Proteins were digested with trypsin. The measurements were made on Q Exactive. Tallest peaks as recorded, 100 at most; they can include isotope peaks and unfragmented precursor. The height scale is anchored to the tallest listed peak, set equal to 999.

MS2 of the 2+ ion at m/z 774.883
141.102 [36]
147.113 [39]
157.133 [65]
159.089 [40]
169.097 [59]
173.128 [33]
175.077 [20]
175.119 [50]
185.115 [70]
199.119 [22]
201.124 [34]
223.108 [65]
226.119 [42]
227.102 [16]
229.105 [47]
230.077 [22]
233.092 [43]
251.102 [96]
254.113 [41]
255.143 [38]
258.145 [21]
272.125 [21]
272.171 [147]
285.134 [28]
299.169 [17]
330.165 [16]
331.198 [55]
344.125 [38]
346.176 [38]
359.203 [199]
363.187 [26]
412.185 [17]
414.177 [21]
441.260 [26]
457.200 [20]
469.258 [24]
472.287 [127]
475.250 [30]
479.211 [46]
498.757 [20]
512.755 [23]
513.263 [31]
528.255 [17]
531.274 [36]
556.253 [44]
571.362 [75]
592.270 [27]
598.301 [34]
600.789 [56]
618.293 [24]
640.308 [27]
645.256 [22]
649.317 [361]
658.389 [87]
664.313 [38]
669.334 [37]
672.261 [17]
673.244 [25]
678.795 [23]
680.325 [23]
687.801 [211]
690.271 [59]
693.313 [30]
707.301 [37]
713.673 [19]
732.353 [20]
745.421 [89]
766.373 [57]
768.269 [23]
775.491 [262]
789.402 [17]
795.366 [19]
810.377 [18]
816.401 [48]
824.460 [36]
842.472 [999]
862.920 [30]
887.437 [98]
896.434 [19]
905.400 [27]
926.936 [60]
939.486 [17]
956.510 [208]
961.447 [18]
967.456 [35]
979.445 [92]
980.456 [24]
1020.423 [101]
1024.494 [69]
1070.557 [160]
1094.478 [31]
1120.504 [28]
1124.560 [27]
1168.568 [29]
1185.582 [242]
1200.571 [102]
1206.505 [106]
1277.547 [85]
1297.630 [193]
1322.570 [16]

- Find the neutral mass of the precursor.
  From (m/z − 1.00728) × 2 we get 1547.751 Da.

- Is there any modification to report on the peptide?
  None to report.

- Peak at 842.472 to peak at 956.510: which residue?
  That is a gap of 114.038, so it matches asparagine (N) (residue mass 114.043).

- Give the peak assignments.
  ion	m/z
y8	842.47
y11	1185.58
y9	956.51
y3	359.20
y10	1070.56
y2	272.17
y4	472.29
b2	251.10
y7	745.42
y6	658.39
a2	223.11
b6-NH3	690.27
parent-NH3²⁺	766.37
y1	175.12
b4	479.21
b2-H2O	233.09
PSS-H2O internal	254.11
y2-NH3	255.14
b3-H2O	346.18
b6	707.30
y8-H2O	824.46
SL internal	201.12
SL-CO internal	173.13
y11-NH3	1168.57
DN internal	230.08
PSS internal	272.13
LDNN internal	457.20
y9-NH3	939.49

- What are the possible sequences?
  {"YSLDNNPSSVLSPR": "very strong"}

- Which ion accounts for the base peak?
  The peak at m/z 842.472 is the ion y8, which here means the last 8 residues (PSSVLSPR), charge 1+.

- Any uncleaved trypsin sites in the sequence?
  Zero.

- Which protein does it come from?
  Plant UBX domain-containing protein 9 (PUX9, Q4V3D3), residues 213 to 226 (not unique: other genes encoding it, 2).

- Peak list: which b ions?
  b2, b4 and b6.